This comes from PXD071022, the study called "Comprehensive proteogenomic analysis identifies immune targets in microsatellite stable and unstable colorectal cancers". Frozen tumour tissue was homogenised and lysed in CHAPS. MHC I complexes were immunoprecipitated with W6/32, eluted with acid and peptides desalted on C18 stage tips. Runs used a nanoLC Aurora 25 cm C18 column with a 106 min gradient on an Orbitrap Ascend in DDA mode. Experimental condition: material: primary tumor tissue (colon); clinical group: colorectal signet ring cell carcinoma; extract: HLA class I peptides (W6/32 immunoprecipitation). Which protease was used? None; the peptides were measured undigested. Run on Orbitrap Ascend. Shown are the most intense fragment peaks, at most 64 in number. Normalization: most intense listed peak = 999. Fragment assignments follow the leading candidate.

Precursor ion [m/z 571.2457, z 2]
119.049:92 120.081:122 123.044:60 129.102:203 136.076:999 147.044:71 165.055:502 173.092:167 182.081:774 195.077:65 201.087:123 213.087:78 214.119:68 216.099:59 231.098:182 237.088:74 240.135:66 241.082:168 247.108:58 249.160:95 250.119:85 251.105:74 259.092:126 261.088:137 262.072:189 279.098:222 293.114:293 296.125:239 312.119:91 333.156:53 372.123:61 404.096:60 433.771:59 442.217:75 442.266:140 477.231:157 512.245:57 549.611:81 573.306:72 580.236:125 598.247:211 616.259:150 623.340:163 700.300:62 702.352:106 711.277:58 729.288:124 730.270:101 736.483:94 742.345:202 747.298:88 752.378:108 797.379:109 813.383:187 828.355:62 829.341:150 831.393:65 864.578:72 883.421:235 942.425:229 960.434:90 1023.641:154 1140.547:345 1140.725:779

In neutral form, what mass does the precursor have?
Result 1140.477 Da; calc: (m/z − 1.00728) × 2.

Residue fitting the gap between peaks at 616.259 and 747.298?
Gap of 131.039 observed, consistent with residue mass 131.040 for methionine (M).

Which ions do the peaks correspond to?
136.08 (Y immonium); 182.08 (y1); 231.10 (a2); 241.08 (b2-H2O); 259.09 (b2); 279.10 (y2-NH3); 296.13 (y2); 312.12 (b3-H2O); 598.25 (b6-H2O); 616.26 (b6); 729.29 (b7-H2O); 730.27 (b7-NH3); 747.30 (b7); 828.36 (b8-H2O); 829.34 (b8-NH3)

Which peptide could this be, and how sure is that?
1) EEAANTMVNY (secure)